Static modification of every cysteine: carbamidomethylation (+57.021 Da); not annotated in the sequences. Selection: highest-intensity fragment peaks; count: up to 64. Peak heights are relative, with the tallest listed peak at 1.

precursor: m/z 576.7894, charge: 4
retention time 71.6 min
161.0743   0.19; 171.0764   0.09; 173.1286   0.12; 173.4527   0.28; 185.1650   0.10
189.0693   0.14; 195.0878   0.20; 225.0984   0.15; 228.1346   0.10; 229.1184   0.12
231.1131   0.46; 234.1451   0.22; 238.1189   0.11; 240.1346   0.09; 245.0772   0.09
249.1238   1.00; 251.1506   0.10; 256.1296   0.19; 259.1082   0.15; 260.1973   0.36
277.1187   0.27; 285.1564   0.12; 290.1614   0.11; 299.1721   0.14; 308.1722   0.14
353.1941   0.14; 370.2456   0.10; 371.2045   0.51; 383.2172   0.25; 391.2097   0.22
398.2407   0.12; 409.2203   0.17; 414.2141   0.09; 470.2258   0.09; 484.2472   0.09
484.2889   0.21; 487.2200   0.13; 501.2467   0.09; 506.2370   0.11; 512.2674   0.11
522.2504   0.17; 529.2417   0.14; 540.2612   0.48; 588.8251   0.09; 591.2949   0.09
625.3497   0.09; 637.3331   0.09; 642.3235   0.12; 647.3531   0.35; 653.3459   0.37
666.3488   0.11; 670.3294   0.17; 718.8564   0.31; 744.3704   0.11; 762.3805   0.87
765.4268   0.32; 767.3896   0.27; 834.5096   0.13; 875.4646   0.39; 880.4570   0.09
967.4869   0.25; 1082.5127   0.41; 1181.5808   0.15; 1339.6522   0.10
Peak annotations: 540.2612: b5 | 1082.5127: y9 | 653.3459: b6 | 260.1973: y2 | 765.4268: y6 | 718.8564: y13²⁺ | 767.3896: b7 | 383.2172: y6²⁺ | 967.4869: y8 | 391.2097: b4-H2O | 195.0878: b2 | 256.1296: internal TPG | 522.2504: b5-H2O | 670.3294: y12²⁺ | 409.2203: b4 | 1181.5808: y10 | 308.1722: b3 | 238.1189: internal TPG-H2O | 512.2674: a5 | 506.2370: internal YRGE | 290.1614: b3-H2O | 1339.6522: y12 | 591.2949: y10²⁺ | 625.3497: a6 | 484.2472: y8²⁺ | 880.4570: y7 | 470.2258: internal PGTVD
Proposed peptides:
- HGITMLNTPGTVDSDYRGELK - 0.99
Molecular formula: C98H158N28O34S
Theoretical neutral mass: 2303.1216 Da
Error: +3.0 ppm
Intensity explained: 41%
Cleavages seen: 14 of 20
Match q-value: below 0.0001
From protein: Deoxyuridine 5'-triphosphate nucleotidohydrolase (dut, Q8RER7)
Protein positions: 73-93
Organism: Fusobacterium nucleatum

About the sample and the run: Sample source (organism): Fusobacterium nucleatum subsp. nucleatum ATCC 23726. Experimental condition: strain: ATCC 23726; material: cells; genome: NZ_CP028109.1. Enzyme: trypsin. Fragmentation: HCD; instrument: Orbitrap Fusion.